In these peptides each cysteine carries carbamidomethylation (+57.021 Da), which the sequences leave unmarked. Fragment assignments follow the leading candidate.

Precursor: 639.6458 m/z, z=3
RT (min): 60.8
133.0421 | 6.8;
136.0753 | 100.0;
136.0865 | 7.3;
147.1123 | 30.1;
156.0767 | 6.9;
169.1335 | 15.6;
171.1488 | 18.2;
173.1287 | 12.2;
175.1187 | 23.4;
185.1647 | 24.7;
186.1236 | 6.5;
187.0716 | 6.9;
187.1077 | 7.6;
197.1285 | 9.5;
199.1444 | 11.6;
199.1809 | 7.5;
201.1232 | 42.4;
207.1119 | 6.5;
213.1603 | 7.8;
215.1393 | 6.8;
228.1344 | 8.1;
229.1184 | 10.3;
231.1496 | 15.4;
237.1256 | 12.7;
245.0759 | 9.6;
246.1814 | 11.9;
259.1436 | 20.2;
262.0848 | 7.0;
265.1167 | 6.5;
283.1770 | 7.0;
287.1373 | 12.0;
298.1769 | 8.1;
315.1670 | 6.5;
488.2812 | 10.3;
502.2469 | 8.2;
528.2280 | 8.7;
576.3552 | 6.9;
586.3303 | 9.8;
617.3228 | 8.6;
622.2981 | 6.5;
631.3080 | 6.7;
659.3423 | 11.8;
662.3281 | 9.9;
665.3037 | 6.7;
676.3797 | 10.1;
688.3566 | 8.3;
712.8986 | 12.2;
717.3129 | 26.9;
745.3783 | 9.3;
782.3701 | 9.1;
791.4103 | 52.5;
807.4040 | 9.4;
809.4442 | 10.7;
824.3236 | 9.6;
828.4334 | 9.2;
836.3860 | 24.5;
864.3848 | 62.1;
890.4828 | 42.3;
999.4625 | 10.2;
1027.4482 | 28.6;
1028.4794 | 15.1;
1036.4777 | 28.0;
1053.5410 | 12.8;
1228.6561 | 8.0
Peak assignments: y1 (147.1123), y2 (246.1814), y3++ (173.1287), y6 (676.3797), y7 (791.4103), y8 (890.4828), y9 (1053.5410), b6 (717.3129), b7 (864.3848), b8 (1027.4482), b14++ (836.3860), y4-NH3++ (215.1393), int. VV-CO (171.1488), int. VV (199.1444), int. TV (201.1232), int. DE (245.0759), imm(Y) (136.0753)
Rank 1: STREENFYVDETTVVK
Confidence: 0.99
Modified residues: none
Monoisotopic mass: 1915.9163 Da
Mass error: -0.4 ppm
Matched intensity: 51%
Source protein: Corticosteroid-binding globulin (SERPINA6, P08185)
Location: 215-230
Protein's organism: Homo sapiens
Order not fixed by the main ion series: S1-N6, E11-T13

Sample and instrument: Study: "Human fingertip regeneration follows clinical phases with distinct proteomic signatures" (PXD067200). The sample comes from Homo sapiens. Sample details: material: wound fluid; clinical group: fingertip amputation wound; treatment: silicone finger cap. The proteins were cleaved with trypsin. For these measurements the instrument was Q Exactive HF.